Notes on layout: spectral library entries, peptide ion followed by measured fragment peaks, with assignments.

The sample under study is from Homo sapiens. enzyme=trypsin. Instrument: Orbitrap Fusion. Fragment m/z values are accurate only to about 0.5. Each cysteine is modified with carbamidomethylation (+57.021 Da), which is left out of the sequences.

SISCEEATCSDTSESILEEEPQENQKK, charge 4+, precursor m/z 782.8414
129.1 6
133.0 5
173.1 20 a2
187.1 5
201.2 7 b2
249.1 4
282.1 5
286.1 3
391.8 6
436.2 4 y7 2+
475.7 3
484.9 17
485.9 5
506.1 5
518.3 4
571.3 3
577.2 5 b5
624.9 9
633.9 100
634.8 12
660.5 28
661.4 44
662.2 10
669.2 11
670.2 4
683.5 5
686.4 9 y11 2+
693.2 7
696.4 4
743.0 5
759.2 5 b7-H2O
765.5 4
773.4 3
774.3 8 y6
777.3 3 b7
786.4 9 y13 2+
787.4 4
842.2 4
850.6 6
851.3 7
869.3 8
871.3 16 y7
872.3 6 y7 13C
894.5 12 y15 2+ or y23 3+
895.4 5
941.2 4
944.8 7
945.5 12
993.5 4
1000.3 4
1001.3 3
1002.4 8 y17 2+
1003.4 6
1026.3 4
1037.0 10 y18-H2O 2+
1038.0 4
1046.1 19 y18 2+
1047.1 7
1126.1 9 y19 2+
1129.3 5
1138.4 5
1176.6 5 y20 2+
1258.4 5 y10
1259.3 4 y10 13C
Chance of being right: 99%